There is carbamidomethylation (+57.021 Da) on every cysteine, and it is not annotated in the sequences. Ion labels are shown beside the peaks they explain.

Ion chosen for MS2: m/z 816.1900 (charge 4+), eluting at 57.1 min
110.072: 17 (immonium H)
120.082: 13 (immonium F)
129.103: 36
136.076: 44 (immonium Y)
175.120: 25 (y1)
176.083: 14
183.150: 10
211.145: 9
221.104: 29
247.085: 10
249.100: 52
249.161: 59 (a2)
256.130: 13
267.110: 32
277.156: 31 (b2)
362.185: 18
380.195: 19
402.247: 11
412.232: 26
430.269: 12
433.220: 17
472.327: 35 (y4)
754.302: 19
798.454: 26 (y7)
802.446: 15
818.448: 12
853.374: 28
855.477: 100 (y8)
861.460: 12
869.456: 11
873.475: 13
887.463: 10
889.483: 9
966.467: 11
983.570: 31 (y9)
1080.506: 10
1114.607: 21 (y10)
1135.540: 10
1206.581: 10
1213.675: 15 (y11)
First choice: IYLNGDGTGRGTHLSLFFVVMKGPNDALLR
Assignment confidence: 0.90
Mods: none
Mass error: +5.5 ppm
Precursor neutral mass: 3260.731 Da

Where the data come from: Material from Homo sapiens was analysed. Digestion of the proteins employed trypsin. Acquired with HCD fragmentation.